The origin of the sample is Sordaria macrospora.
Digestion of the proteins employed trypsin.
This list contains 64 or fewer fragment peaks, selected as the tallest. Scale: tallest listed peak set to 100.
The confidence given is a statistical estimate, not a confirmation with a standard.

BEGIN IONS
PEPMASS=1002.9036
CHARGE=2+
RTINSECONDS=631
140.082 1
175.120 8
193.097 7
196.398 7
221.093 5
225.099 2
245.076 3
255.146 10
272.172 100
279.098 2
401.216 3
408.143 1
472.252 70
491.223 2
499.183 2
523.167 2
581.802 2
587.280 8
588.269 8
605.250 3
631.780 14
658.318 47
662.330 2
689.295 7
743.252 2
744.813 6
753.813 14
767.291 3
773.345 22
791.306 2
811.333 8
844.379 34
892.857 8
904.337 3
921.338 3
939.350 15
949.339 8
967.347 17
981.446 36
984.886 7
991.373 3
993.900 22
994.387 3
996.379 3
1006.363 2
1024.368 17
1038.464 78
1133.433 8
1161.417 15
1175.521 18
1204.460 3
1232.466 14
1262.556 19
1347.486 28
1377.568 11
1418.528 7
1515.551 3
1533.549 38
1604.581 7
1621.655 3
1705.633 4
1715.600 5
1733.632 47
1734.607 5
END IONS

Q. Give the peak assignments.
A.
| m/z | ion |
|---|---|
| 175.120 | y1 +R |
| 272.172 | y2 +P |
| 401.216 | y3 +Q(deam) |
| 472.252 | y4 +A |
| 587.280 | y5 +D |
| 658.318 | y6 +A |
| 773.345 | y7 +D |
| 844.379 | y8 +A |
| 981.446 | y9 +H |
| 491.223 | y9++ |
| 1038.464 | y10 +G |
| 1175.521 | y11 +H |
| 588.269 | y11++ |
| 1262.556 | y12 +S |
| 631.780 | y12++ |
| 1377.568 | y13 +D |
| 689.295 | y13++ |
| 753.813 | y14++ +E |
| 1621.655 | y15 +D |
| 811.333 | y15++ |
| 892.857 | y16++ +Y |
| 221.093 | b2 +GY |
| 499.183 | b4 +YD |
| 743.252 | b6 +ED |
| 967.347 | b8 +SH |
| 1024.368 | b9 +G |
| 1161.417 | b10 +H |
| 1232.466 | b11 +A |
| 1347.486 | b12 +D |
| 1418.528 | b13 +A |
| 1533.549 | b14 +D |
| 767.291 | b14++ |
| 1604.581 | b15 +A |
| 1733.632 | b16 +Q(deam) |
| 255.146 | y2-NH3 |
| 744.813 | y14-H2O++ |
| 949.339 | b8-H2O |
| 1006.363 | b9-H2O |
| 1515.551 | b14-H2O |
| 1715.600 | b16-H2O |
| 193.097 | a2 |
| 939.350 | a8 |
| 1133.433 | a10 |
| 1204.460 | a11 |
| 1705.633 | a16 |
| 993.900 | precursor-H2O++ |
| 994.387 | precursor-NH3++ |
| 225.099 | SH internal |
| 245.076 | DE internal |
| 279.098 | YD internal |
| 408.143 | YDE internal |
| 523.167 | YDED internal |

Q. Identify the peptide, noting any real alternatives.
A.
#1 GYYDEDSHGHADADAQ(deam)PR (99%)

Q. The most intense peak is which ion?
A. mz=272.172; ion=y2; description=the last 2 residues (PR), charge 1+

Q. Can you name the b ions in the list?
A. b2, b4, b6, b8, b9, b10, b11, b12, b13, b14, b15 and b16.

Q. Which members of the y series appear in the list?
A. y1, y2, y3, y4, y5, y6, y7, y8, y9, y10, y11, y12, y13, y14, y15 and y16.